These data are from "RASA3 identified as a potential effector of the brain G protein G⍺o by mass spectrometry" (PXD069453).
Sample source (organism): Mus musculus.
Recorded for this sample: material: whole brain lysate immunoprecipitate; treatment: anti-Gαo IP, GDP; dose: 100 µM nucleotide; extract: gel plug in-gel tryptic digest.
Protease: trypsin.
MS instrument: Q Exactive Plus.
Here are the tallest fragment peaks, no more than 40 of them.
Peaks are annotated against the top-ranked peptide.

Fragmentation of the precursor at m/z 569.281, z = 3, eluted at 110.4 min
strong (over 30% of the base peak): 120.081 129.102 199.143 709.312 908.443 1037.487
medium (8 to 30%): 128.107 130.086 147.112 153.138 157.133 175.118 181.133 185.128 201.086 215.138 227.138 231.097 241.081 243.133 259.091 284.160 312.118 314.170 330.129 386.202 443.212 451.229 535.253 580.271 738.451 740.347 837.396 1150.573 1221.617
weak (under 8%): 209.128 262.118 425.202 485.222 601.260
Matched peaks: y1 +R (175.118), y3 +FE (451.229), y4 +E (580.271), y5 +E (709.312), y7 +AK (908.443), y8 +E (1037.487), y9 +L (1150.573), y10 +A (1221.617), y12^2+ +EE (740.347), b2 +(ac)-AL (227.138), b4 +EE (485.222), b2-H2O (209.128), a2 (199.143), internal AL-CO (157.133), internal AL (185.128), internal EA (201.086), internal LE-CO (215.138), internal EE-CO (231.097), internal EE-H2O (241.081), internal LE (243.133), internal EE (259.091), internal EEA-H2O (312.118), internal EAL (314.170), internal EEA (330.129), internal LEEA (443.212), immonium F (120.081)
Top candidate: (ac)-ALEEALEAKEEFER
Estimated confidence: fair
Precursor neutral mass: 1704.821 Da